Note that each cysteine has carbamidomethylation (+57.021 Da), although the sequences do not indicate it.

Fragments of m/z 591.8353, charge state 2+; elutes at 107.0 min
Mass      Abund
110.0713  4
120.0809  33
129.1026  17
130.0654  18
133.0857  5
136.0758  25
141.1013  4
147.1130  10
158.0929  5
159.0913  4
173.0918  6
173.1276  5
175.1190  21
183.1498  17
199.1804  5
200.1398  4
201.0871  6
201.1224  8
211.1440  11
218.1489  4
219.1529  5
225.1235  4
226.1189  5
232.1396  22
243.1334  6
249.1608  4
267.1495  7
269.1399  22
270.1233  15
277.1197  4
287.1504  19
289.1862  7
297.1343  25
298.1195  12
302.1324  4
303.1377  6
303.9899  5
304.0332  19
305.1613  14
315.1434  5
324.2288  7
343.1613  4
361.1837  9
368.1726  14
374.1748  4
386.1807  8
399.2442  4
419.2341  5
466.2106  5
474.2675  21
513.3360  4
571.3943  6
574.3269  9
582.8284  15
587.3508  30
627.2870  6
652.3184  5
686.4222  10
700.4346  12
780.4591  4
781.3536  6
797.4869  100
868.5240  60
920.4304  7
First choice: QWAPLLLEGR (99%)
Chemical formula: C55H87N15O14
Theoretical neutral mass: 1181.6557 Da
Backbone bonds with an ion: 8 of 9
Stretches of unproven order: Q1-W2
Peak assignments:
* 175.1190 = y1+
* 232.1396 = y2+
* 361.1837 = y3+
* 474.2675 = y4+
* 587.3508 = y5+
* 700.4346 = y6+
* 797.4869 = y7+
* 399.2442 = y7++
* 868.5240 = y8+
* 315.1434 = b2+
* 386.1807 = b3+
* 158.0929 = y1-NH3+
* 780.4591 = y7-NH3+
* 297.1343 = b2-H2O+
* 298.1195 = b2-NH3+
* 368.1726 = b3-H2O+
* 466.2106 = b4-NH3+
* 287.1504 = a2+
* 582.8284 = prec-H2O++
* 183.1498 = PL-CO internal
* 211.1440 = PL internal
* 225.1235 = LE-H2O internal
* 243.1334 = LE internal
* 324.2288 = PLL internal
* 159.0913 = immonium W

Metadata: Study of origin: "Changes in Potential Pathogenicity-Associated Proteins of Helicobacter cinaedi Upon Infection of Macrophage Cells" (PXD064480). Organism(s): Helicobacter cinaedi CCUG 18818 = ATCC BAA-847. Experimental condition: strain: ATCC BAA-847. Digestion was done with trypsin. Instrument = Q Exactive HF.